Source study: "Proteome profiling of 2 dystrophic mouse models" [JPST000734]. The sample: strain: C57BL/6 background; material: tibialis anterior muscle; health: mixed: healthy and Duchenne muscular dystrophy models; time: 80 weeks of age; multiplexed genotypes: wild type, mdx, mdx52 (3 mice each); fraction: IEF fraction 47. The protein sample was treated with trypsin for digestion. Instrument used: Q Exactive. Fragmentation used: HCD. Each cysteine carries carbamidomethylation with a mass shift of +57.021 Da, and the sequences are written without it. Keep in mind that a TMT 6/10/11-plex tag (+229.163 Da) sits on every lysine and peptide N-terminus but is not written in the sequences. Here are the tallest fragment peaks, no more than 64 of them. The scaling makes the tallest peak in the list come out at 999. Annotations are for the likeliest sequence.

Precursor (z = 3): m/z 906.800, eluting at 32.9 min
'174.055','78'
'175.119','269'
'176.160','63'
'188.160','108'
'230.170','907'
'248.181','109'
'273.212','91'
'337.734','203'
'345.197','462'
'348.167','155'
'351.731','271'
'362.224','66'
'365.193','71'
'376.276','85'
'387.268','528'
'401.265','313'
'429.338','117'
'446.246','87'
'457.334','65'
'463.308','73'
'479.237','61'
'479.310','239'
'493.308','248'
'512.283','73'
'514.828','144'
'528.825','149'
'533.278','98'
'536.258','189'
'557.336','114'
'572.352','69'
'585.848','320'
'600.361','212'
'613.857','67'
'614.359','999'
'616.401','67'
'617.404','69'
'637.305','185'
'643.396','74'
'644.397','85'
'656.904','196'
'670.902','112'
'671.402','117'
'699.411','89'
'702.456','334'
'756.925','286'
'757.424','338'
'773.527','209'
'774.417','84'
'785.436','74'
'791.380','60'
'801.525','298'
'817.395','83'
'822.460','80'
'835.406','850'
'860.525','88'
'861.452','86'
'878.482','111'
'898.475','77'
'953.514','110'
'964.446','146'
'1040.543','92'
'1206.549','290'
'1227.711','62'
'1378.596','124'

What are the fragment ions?
175.12 y1+ +R, 365.19 y2+ +W[Trp->Kynurenin], 479.24 y3+ +N, 536.26 y4+ +G, 637.31 y5+ +T, 835.41 y7+ +PT, 964.45 y8+ +E, 1206.55 y11+ +GGQ, 1378.60 y13+ +GD, 345.20 b1+ +D, 702.46 b2+ +K, 351.73 b2++, 801.53 b3+ +V, 401.27 b3++, 493.31 b5++ +PS, 528.83 b6++ +A, 557.34 b7++ +G, 585.85 b8++ +G, 1227.71 b9+ +G, 614.36 b9++, 670.90 b10++ +I, 699.41 b11++ +G, 756.93 b12++ +D, 785.44 b13++ +G, 348.17 y2-NH3+, 817.40 y7-H2O+, 773.53 a3+, 429.34 internal KV-CO, 457.33 internal KV, 230.17 intact tag, 671.40 b10++ isotope, 757.42 b12++ isotope

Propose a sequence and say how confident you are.
1) DKVPSAGGGIGDGGQEPTTGNW[Trp->Kynurenin]R 0.90

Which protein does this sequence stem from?
Isoform 3 of Dynamin-1-like protein (Dnm1l, Q8K1M6-3), residues 531 to 553; number of other genes with the same peptide: 1.

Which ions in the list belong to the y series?
y1, y2, y3, y4, y5, y7, y8, y11 and y13.